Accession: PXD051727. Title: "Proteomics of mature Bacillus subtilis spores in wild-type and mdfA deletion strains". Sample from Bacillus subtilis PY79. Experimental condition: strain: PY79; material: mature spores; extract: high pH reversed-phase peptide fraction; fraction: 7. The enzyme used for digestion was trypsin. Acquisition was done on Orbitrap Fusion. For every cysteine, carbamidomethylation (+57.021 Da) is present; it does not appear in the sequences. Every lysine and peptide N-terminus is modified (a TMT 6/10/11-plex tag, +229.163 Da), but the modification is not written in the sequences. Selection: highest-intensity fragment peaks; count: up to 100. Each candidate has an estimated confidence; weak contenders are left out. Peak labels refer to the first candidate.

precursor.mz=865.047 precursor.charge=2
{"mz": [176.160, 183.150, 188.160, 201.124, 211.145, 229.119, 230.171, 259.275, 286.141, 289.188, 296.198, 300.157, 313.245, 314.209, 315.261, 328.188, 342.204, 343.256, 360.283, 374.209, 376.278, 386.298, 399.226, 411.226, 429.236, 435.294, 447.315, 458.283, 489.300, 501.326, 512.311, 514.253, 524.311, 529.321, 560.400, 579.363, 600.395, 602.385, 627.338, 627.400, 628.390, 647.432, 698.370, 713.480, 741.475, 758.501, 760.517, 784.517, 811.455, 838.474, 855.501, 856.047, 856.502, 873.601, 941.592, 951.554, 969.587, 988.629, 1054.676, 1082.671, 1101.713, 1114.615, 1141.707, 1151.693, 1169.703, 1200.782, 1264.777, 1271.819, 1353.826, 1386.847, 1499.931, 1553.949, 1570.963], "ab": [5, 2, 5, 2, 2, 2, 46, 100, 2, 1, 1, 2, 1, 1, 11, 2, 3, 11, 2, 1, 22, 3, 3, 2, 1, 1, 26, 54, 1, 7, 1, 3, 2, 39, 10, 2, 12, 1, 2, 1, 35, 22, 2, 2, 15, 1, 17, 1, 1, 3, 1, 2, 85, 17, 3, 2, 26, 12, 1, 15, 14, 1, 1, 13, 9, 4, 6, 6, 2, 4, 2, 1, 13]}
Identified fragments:
- 201.124: int. LS
- 229.119: int. LD
- 230.171: tag ion
- 286.141: int. DAV
- 296.198: int. ILS-H2O
- 314.209: int. ILS
- 315.261: a1
- 328.188: int. VLD
- 342.204: int. LDI
- 343.256: b1
- 376.278: y1
- 399.226: int. DAVL
- 429.236: int. DILS
- 447.315: y2
- 458.283: b2
- 501.326: a3
- 529.321: b3
- 560.400: y3
- 600.395: a4
- 628.390: b4
- 647.432: y4
- 713.480: a5
- 741.475: b5
- 760.517: y5
- 856.047: prec-H2O++
- 856.502: b6
- 873.601: y6
- 941.592: a7
- 969.587: b7
- 988.629: y7
- 1054.676: a8
- 1082.671: b8
- 1101.713: y8
- 1141.707: a9
- 1151.693: b9-H2O
- 1169.703: b9
- 1200.782: y9
- 1264.777: b10-H2O
- 1271.819: y10
- 1353.826: b11
- 1386.847: y11
Candidate sequences:
  LDAVLDILSIAK (weak, 50%)
  LDAVLDIISIAK (weak, 50%)
These differ only by I and L, which have the same mass.
Neutral mass: 1728.079 Da